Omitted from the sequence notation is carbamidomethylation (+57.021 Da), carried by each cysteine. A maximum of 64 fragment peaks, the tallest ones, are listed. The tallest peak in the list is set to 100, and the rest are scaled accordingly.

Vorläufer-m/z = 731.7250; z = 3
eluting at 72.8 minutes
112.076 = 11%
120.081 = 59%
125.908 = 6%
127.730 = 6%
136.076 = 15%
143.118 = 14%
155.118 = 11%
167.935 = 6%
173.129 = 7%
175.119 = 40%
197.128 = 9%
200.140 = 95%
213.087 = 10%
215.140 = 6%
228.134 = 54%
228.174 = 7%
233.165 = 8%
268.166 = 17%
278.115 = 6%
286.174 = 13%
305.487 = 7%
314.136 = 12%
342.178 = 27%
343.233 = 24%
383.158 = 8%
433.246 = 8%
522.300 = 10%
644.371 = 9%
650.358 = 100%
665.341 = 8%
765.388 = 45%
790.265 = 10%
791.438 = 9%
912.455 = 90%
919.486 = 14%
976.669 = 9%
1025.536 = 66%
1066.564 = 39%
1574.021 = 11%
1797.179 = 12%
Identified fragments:
175.119: y1 +R
522.300: y4 +AYL
650.358: y6 +GA
765.388: y7 +D
912.455: y8 +F
1025.536: y9 +I
228.134: b2 +NI
342.178: b3 +N
200.140: a2
213.087: PD internal
314.136: PDT internal
120.081: imm(F)
136.076: imm(Y)
Top candidate: NINISPDTSIIIFDGAAYLR [good]
Formula: C99H157N25O31 | Calculated monoisotopic mass: 2192.1477 Da | Precursor mass error: +2.5 ppm | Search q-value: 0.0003 | Precursor neutral mass: 2192.153 Da | Order not fixed by the main ion series: N1-I2, I4-I11, G15-A16, A17-L19

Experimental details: Sample conditions: organism: Treponema pedis; material: cell pellet. The digestion used trypsin. For these measurements the instrument was Q Exactive.